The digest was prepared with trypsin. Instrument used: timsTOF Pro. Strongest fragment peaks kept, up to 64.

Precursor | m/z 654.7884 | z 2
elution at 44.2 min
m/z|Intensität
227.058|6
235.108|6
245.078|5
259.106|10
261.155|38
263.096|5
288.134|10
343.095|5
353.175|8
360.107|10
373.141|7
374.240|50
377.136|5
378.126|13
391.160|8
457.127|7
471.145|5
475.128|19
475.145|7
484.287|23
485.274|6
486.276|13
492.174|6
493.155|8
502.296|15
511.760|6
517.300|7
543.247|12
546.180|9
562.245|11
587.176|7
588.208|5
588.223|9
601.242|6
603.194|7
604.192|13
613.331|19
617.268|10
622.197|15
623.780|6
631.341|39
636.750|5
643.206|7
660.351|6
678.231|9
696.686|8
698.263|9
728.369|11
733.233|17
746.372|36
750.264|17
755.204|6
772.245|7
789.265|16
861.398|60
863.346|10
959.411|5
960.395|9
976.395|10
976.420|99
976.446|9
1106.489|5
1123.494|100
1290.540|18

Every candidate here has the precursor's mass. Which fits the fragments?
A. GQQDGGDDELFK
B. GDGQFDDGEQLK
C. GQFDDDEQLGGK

Answer: C (GQFDDDEQLGGK).

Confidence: 99%
What each peak is:
y3+ 261.155
y4+ 374.240
y5+ 502.296
y6+ 631.341
y7+ 746.372
y8+ 861.398
y9+ 976.420
y10+ 1123.494
y10++ 562.245
b6+ 678.231
y5-NH3+ 485.274
y6-H2O+ 613.331
y7-H2O+ 728.369
y9-NH3+ 959.411
y11-H2O++ 617.268
b5-NH3+ 546.180
b7-H2O+ 789.265
int. DE 245.078
int. DDE 360.107
int. FDD 378.126
int. QFD 391.160
int. DDDE 475.128
int. FDDD 493.155